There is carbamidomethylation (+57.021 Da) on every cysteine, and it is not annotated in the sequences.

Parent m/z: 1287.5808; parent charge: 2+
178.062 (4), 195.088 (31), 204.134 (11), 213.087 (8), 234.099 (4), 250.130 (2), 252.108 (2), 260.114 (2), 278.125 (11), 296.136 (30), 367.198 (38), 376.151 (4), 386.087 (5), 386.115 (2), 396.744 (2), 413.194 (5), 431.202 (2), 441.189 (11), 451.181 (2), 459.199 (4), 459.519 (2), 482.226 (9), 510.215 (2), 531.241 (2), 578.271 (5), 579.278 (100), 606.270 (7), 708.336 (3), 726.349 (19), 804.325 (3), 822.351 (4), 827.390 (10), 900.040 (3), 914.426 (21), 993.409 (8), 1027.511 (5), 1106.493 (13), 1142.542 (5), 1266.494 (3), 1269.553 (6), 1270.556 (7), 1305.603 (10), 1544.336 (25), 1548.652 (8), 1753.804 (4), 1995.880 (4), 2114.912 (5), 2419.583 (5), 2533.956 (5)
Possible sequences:
* GHTYFSEGNLYYDISTFPDYGK (99%)
Formula: C120H160N26O38
Theoretical neutral mass: 2573.1387 Da
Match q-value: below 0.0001
Protein: Cysteine--tRNA ligase (cysS, A0A0B7GS82)
Protein positions: 143-164
Measured neutral mass: 2573.147 Da
Order not fixed by the main ion series: G1-H2, S6-E7, G8-N9, G21-K22
Explained peaks: [(579.28, "y5"), (367.20, "y3"), (195.09, "b2"), (296.14, "b3"), (914.43, "y8"), (726.35, "y6"), (1106.49, "b10"), (278.13, "b3-H2O"), (441.19, "b4-H2O"), (204.13, "y2"), (1305.60, "y11"), (827.39, "y7"), (482.23, "y4"), (993.41, "b9"), (213.09, "internal PD"), (606.27, "b5"), (1270.56, "b11 isotope"), (1269.55, "b11"), (578.27, "a5"), (1142.54, "y10"), (1027.51, "y9"), (459.20, "b4"), (1995.88, "b17"), (376.15, "internal PDY"), (822.35, "b7"), (708.34, "y6-H2O"), (804.33, "b7-H2O"), (431.20, "a4")]

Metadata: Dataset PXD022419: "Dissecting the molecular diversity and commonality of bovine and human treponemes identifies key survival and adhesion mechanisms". Proteins were cut into peptides with trypsin. Measured on Q Exactive.